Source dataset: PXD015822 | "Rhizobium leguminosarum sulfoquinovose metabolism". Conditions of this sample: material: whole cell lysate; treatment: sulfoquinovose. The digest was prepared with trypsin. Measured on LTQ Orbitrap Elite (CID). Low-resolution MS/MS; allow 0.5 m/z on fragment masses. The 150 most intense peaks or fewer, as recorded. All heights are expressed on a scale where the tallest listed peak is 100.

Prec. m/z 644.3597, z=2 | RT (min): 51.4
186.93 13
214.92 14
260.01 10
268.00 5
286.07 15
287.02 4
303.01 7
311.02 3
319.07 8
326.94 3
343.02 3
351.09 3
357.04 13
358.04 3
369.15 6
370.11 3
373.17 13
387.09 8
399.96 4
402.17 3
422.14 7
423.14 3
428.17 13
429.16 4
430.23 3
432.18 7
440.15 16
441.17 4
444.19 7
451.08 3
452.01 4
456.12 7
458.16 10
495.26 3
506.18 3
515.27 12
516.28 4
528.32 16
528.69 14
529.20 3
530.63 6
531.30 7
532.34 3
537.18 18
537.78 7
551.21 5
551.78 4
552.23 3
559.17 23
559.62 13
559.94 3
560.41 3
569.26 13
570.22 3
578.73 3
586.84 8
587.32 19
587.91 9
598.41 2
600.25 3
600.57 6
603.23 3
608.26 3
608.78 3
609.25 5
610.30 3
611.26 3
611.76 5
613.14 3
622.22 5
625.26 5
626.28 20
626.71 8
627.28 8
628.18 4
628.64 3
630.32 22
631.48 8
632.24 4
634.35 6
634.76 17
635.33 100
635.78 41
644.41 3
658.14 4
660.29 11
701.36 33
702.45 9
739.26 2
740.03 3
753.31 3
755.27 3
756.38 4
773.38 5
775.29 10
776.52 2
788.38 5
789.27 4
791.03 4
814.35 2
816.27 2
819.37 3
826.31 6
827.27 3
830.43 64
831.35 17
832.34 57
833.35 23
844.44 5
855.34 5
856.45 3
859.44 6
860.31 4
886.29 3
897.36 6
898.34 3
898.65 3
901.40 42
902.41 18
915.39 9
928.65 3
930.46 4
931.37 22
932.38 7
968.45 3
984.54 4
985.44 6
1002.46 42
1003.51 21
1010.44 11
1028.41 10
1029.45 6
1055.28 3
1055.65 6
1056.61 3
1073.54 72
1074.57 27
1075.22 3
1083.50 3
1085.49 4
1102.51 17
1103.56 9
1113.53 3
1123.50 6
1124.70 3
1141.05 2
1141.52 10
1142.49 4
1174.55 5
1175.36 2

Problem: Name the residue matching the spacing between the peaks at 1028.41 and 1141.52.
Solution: A difference of 113.11 is observed; it matches leucine or isoleucine (L/I), residue mass 113.08.

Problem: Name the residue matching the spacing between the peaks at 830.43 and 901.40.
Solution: The gap is 70.97, which matches alanine (A), residue mass 71.04.

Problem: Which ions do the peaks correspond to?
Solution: y2 260.01, b3 286.07, b4-H2O 369.15, y3 373.17, b4 387.09, b5-H2O 440.15, b5-H2O isotope 441.17, y4 444.19, b5 458.16, y5 515.27, y5 isotope 516.28, y11 2+ 537.18, b6-H2O 569.26, b6-H2O isotope 570.22, b6 587.32, y6 630.32, y6 isotope 631.48, precursor-H2O 2+ 635.33, y7 701.36, y7 isotope 702.45, b8-H2O 755.27, b8 773.38, b9-H2O 826.31, b9-H2O isotope 827.27, y8 830.43, y8 isotope 831.35, b9 844.44, b10-H2O 897.36, b10-H2O isotope 898.34, y9 901.40, y9 isotope 902.41, b10 915.39, y10-NH3 985.44, y10 1002.46, y10 isotope 1003.51, b11-H2O 1010.44, b11 1028.41, b11 isotope 1029.45, y11 1073.54, y11 isotope 1074.57, b12-H2O 1123.50, b12 1141.52, b12 isotope 1142.49

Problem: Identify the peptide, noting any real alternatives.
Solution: TLATAEADAAIIK [near certain, 99%]

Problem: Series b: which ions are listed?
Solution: b3, b4, b5, b6, b8, b9, b10, b11 and b12.

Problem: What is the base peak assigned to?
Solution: Identity of m/z 635.33: precursor-H2O 2+ - the whole peptide after loss of water.

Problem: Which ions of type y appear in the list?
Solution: y2, y3, y4, y5, y6, y7, y8, y9, y10 and y11.

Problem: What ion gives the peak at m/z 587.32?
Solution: m/z 587.32 is due to b6, that is, the first 6 residues (TLATAE), charge 1+.